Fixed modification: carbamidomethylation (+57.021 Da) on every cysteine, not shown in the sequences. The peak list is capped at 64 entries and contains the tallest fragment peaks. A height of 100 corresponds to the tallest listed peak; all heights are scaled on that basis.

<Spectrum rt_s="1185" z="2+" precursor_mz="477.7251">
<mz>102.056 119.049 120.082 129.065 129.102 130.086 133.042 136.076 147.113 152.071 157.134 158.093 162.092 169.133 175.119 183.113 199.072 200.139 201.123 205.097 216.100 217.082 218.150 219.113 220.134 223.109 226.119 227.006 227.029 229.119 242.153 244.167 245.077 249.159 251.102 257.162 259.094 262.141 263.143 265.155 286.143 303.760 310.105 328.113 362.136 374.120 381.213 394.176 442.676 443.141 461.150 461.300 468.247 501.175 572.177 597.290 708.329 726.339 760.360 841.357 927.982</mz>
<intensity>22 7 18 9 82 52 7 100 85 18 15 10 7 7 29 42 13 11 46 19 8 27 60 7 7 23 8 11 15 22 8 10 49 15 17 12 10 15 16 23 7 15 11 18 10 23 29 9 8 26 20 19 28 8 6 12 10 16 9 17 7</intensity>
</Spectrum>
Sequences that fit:
1. LDEESYAK: secure
Chemical formula: C41H63N9O17; Theoretical neutral mass: 953.4342 Da; Taxon: Drosophila melanogaster; Precursor neutral mass: 953.436 Da
Peak annotations: 136.076 Imm-Y, 147.113 y1, 129.102 y1-H2O, 218.150 y2, 130.086 y1-NH3, 201.123 a2, 381.213 y3, 468.247 y4, 374.120 internal DEE, 229.119 b2, 102.056 Imm-E, 461.150 internal DEES, 841.357 y7, 726.339 y6, 597.290 y5, 200.139 y2-H2O, 708.329 y6-H2O

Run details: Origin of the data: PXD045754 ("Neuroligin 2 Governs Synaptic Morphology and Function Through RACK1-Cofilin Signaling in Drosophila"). Sample organism: Drosophila melanogaster. Sample details: extract: affinity pull-down. Peptides were produced with trypsin as the protease. Mass spectrometer Q Exactive, fragmentation HCD.